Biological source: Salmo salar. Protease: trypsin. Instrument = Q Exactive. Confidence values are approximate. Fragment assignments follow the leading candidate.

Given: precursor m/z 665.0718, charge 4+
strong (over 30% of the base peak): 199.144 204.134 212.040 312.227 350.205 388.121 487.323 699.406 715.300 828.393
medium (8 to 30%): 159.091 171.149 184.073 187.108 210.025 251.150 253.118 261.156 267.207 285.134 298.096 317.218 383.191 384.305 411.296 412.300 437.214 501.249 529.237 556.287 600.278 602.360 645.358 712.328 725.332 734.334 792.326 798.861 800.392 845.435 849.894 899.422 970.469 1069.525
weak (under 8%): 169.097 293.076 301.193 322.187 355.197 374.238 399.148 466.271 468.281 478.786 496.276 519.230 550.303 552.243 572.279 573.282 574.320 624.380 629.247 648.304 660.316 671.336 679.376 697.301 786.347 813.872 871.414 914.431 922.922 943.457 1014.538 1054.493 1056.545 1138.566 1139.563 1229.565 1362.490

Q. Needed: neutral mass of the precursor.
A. (m/z − 1.00728) × 4 = 2656.258 Da.

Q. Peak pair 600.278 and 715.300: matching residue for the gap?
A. Taking the difference yields 115.022, in agreement with aspartate (D), residue mass 115.027.

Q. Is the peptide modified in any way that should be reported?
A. Yes, the peptide has carbamidomethylation on C11.

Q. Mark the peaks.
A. 204.134 [y2 +GK]; 317.218 [y3 +L]; 487.323 [y5 +VA]; 602.360 [y6 +D]; 699.406 [y7 +P]; 350.205 [y7²⁺]; 529.237 [b4]; 600.278 [b5 +A]; 715.300 [b6 +D]; 828.393 [b7 +I]; 899.422 [b8 +A]; 970.469 [b9 +A]; 1069.525 [b10 +V]; 1229.565 [b11 +C(+57.02)]; 734.334 [b13²⁺ +HT]; 922.922 [b16²⁺ +FTE]; 187.108 [y2-NH3]; 786.347 [y14-NH3²⁺]; 871.414 [y16-NH3²⁺]; 697.301 [b6-H2O]; 725.332 [b13-H2O²⁺]; 798.861 [b14-H2O²⁺]; 501.249 [a4]; 572.279 [a5]; 800.392 [a7]; 322.187 [int(LHA)]; 383.191 [int(PDVA)]; 399.148 [int(C(+57.02)HT)]; 437.214 [int(DLHA)]; 496.276 [int(PDVAL)]

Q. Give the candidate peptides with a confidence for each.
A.
  YDLHADIAAVC(+57.02)HTFTENPDVALGK | 99%